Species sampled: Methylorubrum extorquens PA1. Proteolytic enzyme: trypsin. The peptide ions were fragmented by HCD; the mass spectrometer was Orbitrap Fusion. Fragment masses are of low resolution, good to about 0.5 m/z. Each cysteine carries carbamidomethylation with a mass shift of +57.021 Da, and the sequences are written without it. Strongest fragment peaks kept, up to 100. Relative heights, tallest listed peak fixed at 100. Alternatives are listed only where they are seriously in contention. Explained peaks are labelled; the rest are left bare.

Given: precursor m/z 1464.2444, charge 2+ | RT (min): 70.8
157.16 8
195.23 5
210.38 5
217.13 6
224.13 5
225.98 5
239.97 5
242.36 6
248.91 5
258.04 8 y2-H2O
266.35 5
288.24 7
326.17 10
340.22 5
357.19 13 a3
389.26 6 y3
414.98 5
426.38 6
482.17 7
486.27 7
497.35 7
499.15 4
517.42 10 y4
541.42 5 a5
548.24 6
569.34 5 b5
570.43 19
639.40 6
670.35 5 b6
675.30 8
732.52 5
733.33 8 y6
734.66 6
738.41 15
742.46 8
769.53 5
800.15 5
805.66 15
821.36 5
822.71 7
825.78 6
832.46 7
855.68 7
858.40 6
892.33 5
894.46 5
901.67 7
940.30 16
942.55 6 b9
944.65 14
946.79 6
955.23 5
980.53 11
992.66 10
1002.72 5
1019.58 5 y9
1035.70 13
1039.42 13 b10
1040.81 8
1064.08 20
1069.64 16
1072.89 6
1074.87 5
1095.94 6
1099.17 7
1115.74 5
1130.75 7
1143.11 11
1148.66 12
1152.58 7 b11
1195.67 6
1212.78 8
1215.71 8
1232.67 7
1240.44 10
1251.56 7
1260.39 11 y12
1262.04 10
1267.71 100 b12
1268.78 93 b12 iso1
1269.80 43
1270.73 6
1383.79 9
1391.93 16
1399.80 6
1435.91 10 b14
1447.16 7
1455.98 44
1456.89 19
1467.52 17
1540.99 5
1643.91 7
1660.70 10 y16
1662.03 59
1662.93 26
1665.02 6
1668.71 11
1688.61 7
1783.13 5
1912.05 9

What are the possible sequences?
RVEAITQGSPLDPATMIGAQASSEQLEK, 0.99

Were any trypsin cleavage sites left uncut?
missed=1; after R1.

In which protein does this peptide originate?
Aldehyde dehydrogenase (aldA, A0A1S1P1Q5), residues 325 to 352.